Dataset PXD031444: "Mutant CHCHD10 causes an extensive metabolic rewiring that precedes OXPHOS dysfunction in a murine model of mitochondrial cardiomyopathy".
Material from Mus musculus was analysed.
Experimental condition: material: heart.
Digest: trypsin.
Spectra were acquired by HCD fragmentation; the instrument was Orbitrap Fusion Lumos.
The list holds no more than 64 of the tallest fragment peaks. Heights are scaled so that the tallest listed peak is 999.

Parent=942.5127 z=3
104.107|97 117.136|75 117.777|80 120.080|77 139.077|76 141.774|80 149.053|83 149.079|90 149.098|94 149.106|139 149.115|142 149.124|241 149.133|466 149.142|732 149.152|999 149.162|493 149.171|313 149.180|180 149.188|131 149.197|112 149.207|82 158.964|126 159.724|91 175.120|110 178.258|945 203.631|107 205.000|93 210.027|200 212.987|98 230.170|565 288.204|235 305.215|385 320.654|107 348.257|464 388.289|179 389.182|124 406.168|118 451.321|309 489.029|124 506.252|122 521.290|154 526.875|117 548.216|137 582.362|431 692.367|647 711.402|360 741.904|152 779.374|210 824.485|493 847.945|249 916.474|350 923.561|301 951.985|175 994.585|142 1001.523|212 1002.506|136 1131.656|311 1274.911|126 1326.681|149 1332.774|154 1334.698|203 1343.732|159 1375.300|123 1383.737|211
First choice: [TMTpro]-TDEEGK[TMTpro]DVPDHAVLEMK[TMTpro] (99%)
Error: +2.3 ppm; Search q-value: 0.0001; Source protein: Heterogeneous nuclear ribonucleoprotein U-like protein 1 (Hnrnpul1, Q8VDM6); Precursor neutral mass: 2824.516 Da; Order taken from the database: T1-D2, G5-D7, P9-D10
Assignments: b7²⁺ 692.367 | y4 824.485 | y2 582.362 | tag ion 305.215 | y3 711.402 | b11²⁺ 916.474 | y7 1131.656 | y1 451.321 | y5 923.561 | b10²⁺ 847.945 | b13²⁺ 1001.523 | b7 1383.737 | b4 779.374 | b12²⁺ 951.985 | y9 1343.732 | b2 521.290 | b8²⁺ 741.904 | y6 994.585